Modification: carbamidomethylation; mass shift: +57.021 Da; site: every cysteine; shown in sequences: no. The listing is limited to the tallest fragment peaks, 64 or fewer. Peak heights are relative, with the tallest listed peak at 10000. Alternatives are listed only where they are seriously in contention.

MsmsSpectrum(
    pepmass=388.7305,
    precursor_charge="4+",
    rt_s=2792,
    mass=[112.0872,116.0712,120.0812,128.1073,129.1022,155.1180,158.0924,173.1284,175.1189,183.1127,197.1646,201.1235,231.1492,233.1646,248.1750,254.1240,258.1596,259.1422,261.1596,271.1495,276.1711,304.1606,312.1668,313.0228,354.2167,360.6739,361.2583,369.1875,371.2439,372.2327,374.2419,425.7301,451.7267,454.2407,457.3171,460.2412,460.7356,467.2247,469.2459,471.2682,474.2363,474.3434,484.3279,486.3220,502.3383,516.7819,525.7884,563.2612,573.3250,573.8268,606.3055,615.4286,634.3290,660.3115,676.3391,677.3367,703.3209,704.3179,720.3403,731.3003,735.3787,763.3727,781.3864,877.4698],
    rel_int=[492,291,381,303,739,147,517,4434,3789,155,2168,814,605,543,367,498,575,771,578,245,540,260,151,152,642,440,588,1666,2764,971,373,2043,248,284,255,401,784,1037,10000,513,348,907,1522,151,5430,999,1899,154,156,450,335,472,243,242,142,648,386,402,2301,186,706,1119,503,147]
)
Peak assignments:
mz,ion
175.12,y1
304.16,y2
467.22,y3
312.17,y4^2+
369.19,y5^2+
425.73,y6^2+
469.25,y7^2+
525.79,y8^2+
276.17,b2
502.34,b4
615.43,b5
158.09,y1-NH3
606.31,y4-NH3
720.34,y5-NH3
360.67,y5-NH3^2+
460.24,y7-H2O^2+
460.74,y7-NH3^2+
516.78,y8-H2O^2+
573.33,y9-H2O^2+
258.16,b2-H2O
259.14,b2-NH3
371.24,b3-H2O
484.33,b4-H2O
248.18,a2
361.26,a3
474.34,a4
173.13,int(LS-CO)
183.11,int(LS-H2O)
201.12,int(LS)
233.16,int(FL-CO)
261.16,int(FL)
271.15,int(NR)
374.24,int(FLL)
471.27,int(SINR)
563.26,int(NRYE)
112.09,R-NH3 immonium
120.08,F immonium
Call: KFLLLSINRYER (confidence 0.99)
Elemental formula: C72H118N20O18 | Precursor error: -0.3 ppm | Matched intensity: 79% | Cleavages seen: 9 of 11 | Protein: Alpha-1,3/1,6-mannosyltransferase ALG2 (ALG2, Q9H553) | Residues: 225-236 | Organism: Homo sapiens

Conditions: Organism: Homo sapiens. The digest was prepared with trypsin. The data were collected using HCD fragmentation.